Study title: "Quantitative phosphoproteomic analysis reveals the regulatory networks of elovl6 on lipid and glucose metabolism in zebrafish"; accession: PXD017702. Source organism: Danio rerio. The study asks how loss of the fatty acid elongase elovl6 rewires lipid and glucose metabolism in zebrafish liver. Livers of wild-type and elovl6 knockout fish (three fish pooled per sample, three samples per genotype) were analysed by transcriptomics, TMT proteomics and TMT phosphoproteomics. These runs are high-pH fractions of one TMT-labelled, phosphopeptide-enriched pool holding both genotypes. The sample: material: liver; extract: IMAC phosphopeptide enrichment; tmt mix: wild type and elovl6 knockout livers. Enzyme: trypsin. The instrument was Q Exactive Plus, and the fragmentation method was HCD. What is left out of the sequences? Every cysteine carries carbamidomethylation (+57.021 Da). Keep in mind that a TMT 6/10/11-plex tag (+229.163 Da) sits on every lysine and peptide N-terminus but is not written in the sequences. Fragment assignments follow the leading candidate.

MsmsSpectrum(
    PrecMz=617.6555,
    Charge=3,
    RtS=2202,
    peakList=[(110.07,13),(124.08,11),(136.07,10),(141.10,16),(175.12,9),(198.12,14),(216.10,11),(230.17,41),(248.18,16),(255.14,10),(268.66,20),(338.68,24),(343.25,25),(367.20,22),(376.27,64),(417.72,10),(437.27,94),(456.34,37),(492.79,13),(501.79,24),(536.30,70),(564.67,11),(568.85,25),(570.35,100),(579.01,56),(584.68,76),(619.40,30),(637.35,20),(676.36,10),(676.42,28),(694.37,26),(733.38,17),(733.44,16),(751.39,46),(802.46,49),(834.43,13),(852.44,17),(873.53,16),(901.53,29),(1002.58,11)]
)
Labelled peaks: {"136.07": "imm Y", "216.10": "internal-TGG", "230.17": "tag ion", "268.66": "y2^2+", "338.68": "y4-H2O^2+", "343.25": "b1", "367.20": "y5-H2O^2+", "376.27": "y1", "417.72": "y6-H2O^2+", "456.34": "b2", "536.30": "y2", "619.40": "b3", "637.35": "y3", "676.36": "y4-H2O", "676.42": "b4", "694.37": "y4", "733.38": "y5-H2O", "733.44": "b5", "751.39": "y5", "802.46": "b6-H3PO4", "834.43": "y6-H2O", "852.44": "y6", "901.53": "b7-H3PO4", "1002.58": "b8-H3PO4"}
Candidates:
#1 IIYGGS[Phospho]VTGGTCK, 98%
Modified residues: phosphorylation on S6 | Bonds covered: 11 of 12 | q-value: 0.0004 | Protein match: Triosephosphate isomerase B (tpi1b, Q90XG0) | Protein positions: 206-218 | Stretches of unproven order: S6-V7